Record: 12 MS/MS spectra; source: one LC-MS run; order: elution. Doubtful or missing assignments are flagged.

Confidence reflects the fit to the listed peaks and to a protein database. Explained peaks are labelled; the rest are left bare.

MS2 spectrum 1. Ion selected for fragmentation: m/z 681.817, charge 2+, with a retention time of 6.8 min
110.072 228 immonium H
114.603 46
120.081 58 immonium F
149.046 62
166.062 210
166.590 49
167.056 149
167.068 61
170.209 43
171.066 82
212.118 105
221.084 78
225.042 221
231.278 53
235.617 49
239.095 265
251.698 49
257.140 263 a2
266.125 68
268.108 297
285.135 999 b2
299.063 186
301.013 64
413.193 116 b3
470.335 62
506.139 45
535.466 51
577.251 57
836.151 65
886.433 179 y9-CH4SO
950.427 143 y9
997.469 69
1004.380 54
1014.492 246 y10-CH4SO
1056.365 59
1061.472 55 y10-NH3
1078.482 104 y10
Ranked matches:
  FHQTENARAAAM(ox), 60%
  something unlisted, 40%

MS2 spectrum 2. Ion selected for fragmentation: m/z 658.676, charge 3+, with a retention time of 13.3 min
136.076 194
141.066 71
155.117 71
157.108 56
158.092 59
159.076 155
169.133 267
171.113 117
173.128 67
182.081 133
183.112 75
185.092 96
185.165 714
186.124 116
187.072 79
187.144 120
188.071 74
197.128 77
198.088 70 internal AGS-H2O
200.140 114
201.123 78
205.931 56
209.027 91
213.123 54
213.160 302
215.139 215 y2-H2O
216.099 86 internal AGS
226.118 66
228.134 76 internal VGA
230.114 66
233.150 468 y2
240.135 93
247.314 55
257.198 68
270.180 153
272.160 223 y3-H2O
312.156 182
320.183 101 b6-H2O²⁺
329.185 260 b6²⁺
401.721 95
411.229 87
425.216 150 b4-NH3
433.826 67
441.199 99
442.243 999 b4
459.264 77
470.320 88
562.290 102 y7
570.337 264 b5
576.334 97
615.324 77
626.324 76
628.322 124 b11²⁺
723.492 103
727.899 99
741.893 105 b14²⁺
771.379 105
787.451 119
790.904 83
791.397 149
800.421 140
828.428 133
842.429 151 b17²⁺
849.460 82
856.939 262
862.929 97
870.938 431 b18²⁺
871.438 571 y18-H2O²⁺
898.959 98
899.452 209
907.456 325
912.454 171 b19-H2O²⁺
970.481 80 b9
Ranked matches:
  RGLDKSPSEERVGAGSGGTL picked at isotope +1, 90%
Backbone bonds with an ion: 9 of 19
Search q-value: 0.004
Protein's organism: Nitrospira moscoviensis

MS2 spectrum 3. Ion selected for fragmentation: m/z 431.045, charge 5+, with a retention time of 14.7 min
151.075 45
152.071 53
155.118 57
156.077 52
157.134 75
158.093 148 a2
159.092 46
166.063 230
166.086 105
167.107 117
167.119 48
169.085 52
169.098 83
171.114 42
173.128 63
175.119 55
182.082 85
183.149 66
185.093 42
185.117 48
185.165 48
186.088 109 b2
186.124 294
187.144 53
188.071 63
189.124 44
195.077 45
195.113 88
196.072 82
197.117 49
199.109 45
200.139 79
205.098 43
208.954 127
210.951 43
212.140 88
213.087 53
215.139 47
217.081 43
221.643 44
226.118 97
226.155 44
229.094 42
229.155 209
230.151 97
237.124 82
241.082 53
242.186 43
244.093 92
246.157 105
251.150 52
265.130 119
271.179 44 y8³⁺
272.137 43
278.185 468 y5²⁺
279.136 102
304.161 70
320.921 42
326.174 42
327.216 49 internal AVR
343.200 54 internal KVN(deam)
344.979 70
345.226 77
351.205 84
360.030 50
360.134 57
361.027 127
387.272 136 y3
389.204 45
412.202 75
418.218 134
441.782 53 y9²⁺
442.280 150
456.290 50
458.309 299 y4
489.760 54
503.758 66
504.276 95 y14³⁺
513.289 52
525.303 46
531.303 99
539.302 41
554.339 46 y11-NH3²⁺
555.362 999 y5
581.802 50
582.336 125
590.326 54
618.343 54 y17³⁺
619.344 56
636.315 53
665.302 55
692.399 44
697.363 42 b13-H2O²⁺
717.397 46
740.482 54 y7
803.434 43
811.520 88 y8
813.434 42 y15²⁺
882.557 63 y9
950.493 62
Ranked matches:
  NALKVN(deam)QEENKAAGKPAVRL, 40%
  NALKVNQEEN(deam)KAAGKPAVRL, 35%
  NALKVNQ(deam)EENKAAGKPAVRL, 10%
  something unlisted, 15%
Protein's organism: Nitrospira moscoviensis

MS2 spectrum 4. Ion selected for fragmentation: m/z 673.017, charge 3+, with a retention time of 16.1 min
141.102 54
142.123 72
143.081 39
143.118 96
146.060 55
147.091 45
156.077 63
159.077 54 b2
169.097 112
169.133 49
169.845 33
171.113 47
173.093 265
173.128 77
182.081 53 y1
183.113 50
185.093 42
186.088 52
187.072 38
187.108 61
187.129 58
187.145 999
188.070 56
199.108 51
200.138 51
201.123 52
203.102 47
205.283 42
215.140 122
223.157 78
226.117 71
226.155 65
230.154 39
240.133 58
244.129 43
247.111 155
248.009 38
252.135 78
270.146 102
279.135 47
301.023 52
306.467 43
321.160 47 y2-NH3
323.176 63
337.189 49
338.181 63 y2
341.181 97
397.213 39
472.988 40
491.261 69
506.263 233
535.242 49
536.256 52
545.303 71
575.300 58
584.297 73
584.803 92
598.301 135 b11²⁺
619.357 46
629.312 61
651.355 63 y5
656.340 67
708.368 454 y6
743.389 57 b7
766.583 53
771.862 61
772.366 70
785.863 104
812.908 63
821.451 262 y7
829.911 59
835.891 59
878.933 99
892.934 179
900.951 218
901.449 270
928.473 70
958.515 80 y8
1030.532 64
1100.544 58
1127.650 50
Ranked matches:
  ASDANRKN(deam)SIHIGIAERY picked at isotope +1, 55%
  ASDAN(deam)RKNSIHIGIAERY picked at isotope +1, 35%
Protein's organism: Nitrospira moscoviensis

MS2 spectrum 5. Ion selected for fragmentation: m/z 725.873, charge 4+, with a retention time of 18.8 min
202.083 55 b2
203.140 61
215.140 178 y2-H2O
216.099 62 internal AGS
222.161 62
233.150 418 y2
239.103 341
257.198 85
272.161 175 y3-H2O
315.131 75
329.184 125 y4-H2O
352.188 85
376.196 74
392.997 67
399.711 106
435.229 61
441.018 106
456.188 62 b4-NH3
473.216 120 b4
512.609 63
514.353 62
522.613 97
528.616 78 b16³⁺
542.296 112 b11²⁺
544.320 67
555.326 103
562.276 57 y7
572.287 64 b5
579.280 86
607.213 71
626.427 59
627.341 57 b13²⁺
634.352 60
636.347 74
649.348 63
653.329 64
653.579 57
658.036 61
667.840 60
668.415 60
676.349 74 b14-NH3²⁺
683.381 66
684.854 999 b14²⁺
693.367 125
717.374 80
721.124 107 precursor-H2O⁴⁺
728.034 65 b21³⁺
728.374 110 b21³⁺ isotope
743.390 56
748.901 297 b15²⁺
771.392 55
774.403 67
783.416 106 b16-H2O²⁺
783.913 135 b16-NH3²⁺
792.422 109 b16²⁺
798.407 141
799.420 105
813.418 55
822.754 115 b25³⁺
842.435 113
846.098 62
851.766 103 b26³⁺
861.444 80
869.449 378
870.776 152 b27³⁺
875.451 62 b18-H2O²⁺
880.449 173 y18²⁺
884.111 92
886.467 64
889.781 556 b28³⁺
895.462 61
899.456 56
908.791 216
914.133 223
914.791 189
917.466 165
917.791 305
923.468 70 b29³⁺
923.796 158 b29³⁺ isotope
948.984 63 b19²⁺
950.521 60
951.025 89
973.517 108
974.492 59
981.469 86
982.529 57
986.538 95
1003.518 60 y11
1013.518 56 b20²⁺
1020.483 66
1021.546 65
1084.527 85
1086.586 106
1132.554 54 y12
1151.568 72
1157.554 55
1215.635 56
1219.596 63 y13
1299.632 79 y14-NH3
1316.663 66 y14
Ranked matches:
  SNRDVAGGGLRGLDKSPSEERVGAGSGGTL picked at isotope +1, 99%
Backbone bonds with an ion: 20 of 29
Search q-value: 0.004
Protein's organism: Nitrospira moscoviensis

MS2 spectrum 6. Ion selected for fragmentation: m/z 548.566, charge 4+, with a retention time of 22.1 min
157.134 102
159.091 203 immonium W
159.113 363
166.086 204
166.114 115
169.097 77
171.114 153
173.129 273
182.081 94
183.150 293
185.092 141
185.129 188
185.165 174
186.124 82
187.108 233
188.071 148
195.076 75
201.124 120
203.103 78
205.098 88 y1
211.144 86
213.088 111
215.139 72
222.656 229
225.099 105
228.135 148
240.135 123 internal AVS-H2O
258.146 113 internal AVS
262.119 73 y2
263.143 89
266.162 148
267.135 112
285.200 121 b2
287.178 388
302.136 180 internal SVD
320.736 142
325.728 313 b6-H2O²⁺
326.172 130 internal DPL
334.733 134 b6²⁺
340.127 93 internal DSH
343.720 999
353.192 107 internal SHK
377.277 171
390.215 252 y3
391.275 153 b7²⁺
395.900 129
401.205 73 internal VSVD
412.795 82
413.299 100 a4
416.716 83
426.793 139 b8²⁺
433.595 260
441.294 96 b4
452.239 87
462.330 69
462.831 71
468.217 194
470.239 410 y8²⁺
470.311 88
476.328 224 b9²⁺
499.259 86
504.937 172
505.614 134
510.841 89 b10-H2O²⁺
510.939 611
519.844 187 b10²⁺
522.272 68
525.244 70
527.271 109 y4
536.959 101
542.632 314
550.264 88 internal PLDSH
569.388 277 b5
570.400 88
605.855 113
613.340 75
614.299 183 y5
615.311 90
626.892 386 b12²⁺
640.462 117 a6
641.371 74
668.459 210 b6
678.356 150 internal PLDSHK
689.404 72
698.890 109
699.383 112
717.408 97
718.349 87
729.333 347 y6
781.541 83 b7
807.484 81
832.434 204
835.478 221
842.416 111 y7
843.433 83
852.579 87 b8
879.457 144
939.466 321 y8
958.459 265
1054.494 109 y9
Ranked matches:
  KRGVKVIAVSVDPLDSHKGW, 99%
Backbone bonds with an ion: 17 of 19
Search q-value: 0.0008
Protein's organism: Nitrospira moscoviensis
Peptide ends: one end was not made by the enzyme

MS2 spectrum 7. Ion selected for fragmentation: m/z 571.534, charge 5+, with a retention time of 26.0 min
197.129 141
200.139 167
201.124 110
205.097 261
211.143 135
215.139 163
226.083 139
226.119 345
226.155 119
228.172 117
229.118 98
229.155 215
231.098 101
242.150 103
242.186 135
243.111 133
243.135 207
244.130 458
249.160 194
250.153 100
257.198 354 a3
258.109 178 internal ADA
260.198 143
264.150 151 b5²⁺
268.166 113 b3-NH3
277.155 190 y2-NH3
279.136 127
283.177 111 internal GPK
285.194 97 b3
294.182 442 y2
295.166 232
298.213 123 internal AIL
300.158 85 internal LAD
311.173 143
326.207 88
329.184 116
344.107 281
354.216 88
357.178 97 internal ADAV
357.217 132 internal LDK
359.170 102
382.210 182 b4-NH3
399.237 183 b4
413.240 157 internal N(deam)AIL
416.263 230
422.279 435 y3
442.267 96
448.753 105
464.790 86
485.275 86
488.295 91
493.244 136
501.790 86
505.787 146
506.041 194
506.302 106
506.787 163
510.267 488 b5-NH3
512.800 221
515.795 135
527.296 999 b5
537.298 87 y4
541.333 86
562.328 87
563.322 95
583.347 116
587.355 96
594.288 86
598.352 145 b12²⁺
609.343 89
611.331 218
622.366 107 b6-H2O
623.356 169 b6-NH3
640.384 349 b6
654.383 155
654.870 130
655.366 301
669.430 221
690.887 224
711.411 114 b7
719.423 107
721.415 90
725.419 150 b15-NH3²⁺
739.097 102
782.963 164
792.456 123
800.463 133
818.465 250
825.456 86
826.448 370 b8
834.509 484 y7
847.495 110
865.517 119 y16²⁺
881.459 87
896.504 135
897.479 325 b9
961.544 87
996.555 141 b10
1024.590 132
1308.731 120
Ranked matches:
  KGVNQLADAVKATLGPKGRN(deam)AILDKKF, 90%
Backbone bonds with an ion: 14 of 26
Protein's organism: Nitrospira moscoviensis

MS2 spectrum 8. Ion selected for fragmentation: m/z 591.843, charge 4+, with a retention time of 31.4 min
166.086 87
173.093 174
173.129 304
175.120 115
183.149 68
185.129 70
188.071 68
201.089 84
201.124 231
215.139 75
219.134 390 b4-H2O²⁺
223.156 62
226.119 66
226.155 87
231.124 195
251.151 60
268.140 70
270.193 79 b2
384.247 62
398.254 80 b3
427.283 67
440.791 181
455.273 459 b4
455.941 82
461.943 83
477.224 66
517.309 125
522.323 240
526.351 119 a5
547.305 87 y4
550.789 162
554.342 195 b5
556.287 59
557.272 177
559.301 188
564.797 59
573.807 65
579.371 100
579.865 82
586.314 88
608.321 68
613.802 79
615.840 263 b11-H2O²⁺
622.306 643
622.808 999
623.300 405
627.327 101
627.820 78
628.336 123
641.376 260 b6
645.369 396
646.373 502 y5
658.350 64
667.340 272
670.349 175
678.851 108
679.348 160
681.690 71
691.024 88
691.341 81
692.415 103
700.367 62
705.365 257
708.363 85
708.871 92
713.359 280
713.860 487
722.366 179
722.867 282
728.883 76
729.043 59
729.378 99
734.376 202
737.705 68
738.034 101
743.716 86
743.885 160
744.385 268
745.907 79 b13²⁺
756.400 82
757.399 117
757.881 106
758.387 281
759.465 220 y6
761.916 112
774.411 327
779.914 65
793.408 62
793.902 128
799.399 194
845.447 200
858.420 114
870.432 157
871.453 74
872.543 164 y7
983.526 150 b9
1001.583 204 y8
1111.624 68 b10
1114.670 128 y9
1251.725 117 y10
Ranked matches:
  RLQGVSINDKHIEIIVRQML picked at isotope +2, 99%
Backbone bonds with an ion: 13 of 19
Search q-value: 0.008
Protein's organism: Nitrospira moscoviensis

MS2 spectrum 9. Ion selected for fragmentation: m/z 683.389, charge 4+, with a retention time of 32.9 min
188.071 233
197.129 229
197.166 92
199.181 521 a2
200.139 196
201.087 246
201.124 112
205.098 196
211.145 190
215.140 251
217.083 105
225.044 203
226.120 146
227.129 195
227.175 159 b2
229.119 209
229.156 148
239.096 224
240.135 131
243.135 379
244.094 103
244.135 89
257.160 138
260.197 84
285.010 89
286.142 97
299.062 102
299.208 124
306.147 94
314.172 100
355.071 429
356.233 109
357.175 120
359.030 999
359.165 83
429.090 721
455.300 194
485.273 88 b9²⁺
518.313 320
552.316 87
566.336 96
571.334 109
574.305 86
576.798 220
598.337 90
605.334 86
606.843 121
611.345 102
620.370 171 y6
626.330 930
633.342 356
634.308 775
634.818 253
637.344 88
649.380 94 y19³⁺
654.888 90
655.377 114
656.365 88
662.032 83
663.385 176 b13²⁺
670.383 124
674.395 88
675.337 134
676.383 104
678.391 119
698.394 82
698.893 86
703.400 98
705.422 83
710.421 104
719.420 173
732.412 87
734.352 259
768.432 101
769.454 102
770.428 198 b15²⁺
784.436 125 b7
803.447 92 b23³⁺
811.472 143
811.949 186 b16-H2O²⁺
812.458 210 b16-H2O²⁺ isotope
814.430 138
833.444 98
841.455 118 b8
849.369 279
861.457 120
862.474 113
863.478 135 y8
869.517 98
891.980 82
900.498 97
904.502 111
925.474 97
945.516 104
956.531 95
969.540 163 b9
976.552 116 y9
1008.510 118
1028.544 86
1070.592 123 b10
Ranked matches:
  IIGDRQTGKTAIAVDTIIN(deam)QKGLGVF picked at isotope +1, 65%
  IIGDRQTGKTAIAVDTIINQ(deam)KGLGVF picked at isotope +1, 20%
  IIGDRQTGKTAIAVDTIINQKGLGVF picked at isotope +2, 5%
Protein's organism: Nitrospira moscoviensis

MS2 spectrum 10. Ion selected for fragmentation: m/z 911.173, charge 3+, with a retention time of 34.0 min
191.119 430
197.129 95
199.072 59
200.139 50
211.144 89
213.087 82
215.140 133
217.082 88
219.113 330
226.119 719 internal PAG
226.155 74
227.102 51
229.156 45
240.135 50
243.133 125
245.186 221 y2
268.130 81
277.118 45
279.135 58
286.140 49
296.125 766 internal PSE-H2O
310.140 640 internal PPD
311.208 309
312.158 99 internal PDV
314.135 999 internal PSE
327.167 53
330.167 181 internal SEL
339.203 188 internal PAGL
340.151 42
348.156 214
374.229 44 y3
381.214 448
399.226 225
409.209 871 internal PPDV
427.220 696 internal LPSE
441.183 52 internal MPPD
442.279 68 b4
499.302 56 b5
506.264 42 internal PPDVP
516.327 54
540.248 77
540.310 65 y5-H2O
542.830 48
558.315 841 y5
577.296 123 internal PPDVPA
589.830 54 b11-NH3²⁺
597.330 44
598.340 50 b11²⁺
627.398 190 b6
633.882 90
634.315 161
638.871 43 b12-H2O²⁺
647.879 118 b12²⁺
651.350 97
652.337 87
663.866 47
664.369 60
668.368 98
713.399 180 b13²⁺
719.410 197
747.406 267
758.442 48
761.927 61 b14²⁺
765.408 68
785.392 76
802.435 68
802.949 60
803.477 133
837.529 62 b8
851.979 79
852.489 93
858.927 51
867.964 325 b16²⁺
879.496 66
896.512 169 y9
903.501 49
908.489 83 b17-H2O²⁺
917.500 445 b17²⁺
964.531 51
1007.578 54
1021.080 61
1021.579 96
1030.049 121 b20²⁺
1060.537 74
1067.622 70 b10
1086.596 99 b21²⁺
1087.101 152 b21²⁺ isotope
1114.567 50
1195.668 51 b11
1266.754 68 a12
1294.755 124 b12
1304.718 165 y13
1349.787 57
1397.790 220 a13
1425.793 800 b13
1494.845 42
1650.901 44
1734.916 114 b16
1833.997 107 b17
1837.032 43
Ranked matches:
  AITRGKPLTEQVMPPDVPAGLPSELL picked at isotope +2, 99%
Backbone bonds with an ion: 15 of 25
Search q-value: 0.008
Protein's organism: Nitrospira moscoviensis

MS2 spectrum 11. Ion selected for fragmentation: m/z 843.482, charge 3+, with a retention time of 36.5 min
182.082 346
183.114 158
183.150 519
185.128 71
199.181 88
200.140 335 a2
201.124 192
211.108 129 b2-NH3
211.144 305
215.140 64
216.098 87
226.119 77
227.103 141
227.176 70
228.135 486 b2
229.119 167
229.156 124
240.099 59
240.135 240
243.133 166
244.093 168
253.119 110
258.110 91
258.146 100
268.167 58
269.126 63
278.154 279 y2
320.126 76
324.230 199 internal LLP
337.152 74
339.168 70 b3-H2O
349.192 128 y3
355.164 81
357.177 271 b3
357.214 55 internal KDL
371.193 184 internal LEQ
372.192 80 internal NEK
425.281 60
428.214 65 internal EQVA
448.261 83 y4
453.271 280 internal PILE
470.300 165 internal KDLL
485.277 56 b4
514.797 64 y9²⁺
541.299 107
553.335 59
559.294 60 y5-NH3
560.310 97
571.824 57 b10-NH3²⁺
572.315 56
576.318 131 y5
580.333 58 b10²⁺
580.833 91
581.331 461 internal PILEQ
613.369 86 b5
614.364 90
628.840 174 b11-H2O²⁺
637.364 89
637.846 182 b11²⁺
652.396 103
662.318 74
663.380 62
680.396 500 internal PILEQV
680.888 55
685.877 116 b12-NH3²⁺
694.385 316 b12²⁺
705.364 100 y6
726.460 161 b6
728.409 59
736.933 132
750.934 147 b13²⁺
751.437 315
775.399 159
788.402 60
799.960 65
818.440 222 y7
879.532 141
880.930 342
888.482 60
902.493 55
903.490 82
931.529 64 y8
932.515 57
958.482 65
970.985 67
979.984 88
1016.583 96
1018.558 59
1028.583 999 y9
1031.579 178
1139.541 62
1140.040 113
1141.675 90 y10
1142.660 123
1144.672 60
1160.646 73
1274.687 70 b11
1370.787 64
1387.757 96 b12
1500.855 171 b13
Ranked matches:
  INEKKISSMKDLLPILEQVAKM, 99%
Backbone bonds with an ion: 16 of 21
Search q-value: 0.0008
Protein's organism: Nitrospira moscoviensis
Peptide ends: one end was not made by the enzyme

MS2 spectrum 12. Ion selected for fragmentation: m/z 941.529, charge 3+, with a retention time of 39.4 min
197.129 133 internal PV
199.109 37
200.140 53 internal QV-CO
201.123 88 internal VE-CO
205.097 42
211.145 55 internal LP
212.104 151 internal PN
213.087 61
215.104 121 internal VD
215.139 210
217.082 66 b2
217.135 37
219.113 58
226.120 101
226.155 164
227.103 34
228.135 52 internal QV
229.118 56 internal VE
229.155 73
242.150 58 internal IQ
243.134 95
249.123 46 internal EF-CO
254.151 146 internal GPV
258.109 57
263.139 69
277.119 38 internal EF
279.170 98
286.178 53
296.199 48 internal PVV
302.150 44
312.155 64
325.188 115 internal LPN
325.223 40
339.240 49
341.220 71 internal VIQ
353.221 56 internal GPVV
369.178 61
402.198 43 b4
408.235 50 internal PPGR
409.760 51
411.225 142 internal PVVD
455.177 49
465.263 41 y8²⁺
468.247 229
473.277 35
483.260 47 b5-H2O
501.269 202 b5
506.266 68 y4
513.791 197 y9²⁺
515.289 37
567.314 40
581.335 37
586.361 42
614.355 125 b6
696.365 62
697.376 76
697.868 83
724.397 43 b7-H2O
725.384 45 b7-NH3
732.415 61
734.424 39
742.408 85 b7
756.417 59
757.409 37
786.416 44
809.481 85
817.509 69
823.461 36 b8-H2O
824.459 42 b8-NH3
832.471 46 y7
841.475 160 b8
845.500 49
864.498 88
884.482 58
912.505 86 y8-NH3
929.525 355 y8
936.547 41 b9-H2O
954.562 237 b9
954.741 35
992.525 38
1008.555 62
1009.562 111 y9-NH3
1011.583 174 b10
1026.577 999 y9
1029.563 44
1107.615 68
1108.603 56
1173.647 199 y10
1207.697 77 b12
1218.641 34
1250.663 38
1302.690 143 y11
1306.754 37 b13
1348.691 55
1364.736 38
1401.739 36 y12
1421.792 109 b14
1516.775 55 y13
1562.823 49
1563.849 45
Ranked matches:
  (fo)-STGKVIQVIGPVVDVEFPPGRLPNIY, 85%
  something unlisted, 15%
Backbone bonds with an ion: 17 of 25
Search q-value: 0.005
Protein's organism: Nitrospira moscoviensis

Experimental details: In terms of species, the sample is from Nitrospira moscoviensis. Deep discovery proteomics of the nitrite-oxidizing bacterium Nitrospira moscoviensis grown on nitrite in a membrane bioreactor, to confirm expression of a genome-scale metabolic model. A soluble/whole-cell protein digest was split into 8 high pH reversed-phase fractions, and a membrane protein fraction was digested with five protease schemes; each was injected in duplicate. Sample conditions: strain: M-1; genome: NZ_CP011801.1; material: cells; medium: NOB mineral salts medium with nitrite; setting: membrane bioreactor, steady state; extract: membrane protein fraction (DDM solubilised). Proteins were proteolysed with chymotrypsin. The instrument in this experiment was Q Exactive.